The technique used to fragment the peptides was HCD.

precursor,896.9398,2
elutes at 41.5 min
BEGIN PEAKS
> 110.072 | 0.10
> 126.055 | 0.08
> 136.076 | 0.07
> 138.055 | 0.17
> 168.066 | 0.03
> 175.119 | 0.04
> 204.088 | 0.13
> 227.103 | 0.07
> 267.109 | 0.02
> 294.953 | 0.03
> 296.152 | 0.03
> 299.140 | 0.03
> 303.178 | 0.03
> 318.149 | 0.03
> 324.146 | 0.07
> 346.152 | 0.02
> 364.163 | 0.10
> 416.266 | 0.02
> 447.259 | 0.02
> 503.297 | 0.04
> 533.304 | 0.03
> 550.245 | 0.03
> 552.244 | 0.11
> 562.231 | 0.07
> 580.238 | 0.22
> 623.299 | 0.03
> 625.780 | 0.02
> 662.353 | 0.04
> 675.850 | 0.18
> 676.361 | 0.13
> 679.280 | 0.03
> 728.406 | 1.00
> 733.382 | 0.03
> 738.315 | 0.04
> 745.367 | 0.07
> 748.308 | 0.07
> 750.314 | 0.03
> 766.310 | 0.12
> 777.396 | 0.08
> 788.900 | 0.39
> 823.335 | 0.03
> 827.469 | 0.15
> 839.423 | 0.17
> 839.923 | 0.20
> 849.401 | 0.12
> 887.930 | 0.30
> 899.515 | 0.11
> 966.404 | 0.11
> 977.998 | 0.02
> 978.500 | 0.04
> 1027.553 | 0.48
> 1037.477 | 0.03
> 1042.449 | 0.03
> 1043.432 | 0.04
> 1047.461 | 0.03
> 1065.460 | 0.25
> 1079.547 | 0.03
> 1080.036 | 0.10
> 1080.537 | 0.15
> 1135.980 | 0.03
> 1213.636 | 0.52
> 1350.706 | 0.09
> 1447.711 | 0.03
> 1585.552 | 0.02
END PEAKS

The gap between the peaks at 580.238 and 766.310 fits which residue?
The distance between the peaks is 186.072, which fits the residue mass of tryptophan (W), 186.079.

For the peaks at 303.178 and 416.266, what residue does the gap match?
Peak-to-peak difference 113.088; matches leucine or isoleucine (L/I), residue mass 113.084.

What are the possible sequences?
1) DTPEHWEAVPQSLAGR	confident, 99%

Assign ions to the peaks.
y(7) = 728.406; y(11) = 1213.636; y(10) = 1027.553; y(14)^2+ = 788.900; precursor-H2O^2+ = 887.930; b(9) = 1065.460; b(5) = 580.238; y(15)^2+ 13C = 839.923; y(12)^2+ = 675.850; y(15)^2+ = 839.423; y(8) = 827.469; b(6) = 766.310; a(5) = 552.244; b(8) = 966.404; immonium H = 110.072; internal-PEH = 364.163; y(12) = 1350.706; internal-HW = 324.146; b(6)-H2O = 748.308; b(5)-H2O = 562.231; internal-PE = 227.103; y(1) = 175.119; y(5) = 503.297; a(9) = 1037.477; b(9)-H2O = 1047.461; internal-HW-CO = 296.152; y(3) = 303.178; internal-PEHW = 550.245; internal-EH = 267.109; internal-PEH-H2O = 346.152; y(4) = 416.266